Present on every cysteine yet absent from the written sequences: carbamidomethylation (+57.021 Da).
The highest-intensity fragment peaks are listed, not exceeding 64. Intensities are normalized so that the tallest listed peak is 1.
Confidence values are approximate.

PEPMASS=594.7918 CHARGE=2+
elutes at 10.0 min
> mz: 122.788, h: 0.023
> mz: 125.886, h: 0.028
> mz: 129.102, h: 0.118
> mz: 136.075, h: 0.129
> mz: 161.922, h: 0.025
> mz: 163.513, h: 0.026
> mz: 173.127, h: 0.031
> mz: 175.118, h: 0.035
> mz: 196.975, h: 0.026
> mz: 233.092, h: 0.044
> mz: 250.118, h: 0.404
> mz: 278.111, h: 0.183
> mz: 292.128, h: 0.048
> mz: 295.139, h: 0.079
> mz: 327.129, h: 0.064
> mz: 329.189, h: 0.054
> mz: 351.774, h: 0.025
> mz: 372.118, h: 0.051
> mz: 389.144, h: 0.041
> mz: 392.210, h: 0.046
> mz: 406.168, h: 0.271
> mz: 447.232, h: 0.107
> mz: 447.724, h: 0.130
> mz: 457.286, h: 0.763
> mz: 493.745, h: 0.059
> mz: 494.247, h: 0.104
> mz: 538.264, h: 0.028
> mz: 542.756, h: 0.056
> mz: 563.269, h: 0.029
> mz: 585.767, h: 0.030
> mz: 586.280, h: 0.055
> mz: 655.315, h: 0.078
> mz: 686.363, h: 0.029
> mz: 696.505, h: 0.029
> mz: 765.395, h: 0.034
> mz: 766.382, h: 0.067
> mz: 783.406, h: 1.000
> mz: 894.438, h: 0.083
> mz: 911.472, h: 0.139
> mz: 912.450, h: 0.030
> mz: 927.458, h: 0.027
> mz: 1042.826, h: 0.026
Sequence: NYQPNDPGRK, probability 90%
Error: +0.6 ppm | Intensity explained: 80% | Bonds covered: 4 of 9 | Protein's organism: Caenorhabditis elegans | Measured neutral mass: 1187.569 Da
Annotation: 129.102 y1-H2O | 136.075 Y immonium | 250.118 a2 | 278.111 b2 | 292.128 YQ internal | 327.129 PND internal | 389.144 b3-NH3 | 392.210 y7²⁺ | 406.168 b3 | 447.232 y8-H2O²⁺ | 447.724 y8-NH3²⁺ | 457.286 y4 | 586.280 p-NH3²⁺ | 686.363 y6 | 765.395 y7-H2O | 766.382 y7-NH3 | 783.406 y7 | 894.438 y8-NH3 | 911.472 y8

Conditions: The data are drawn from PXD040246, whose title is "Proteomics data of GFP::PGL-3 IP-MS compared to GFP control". Source species: Caenorhabditis elegans. Experimental condition: material: embryos; treatment: heat stress (26 °C); extract: GFP-Trap immunoprecipitation. Proteolytic enzyme: trypsin. The spectra come from Orbitrap Exploris 480, and fragmentation was by HCD.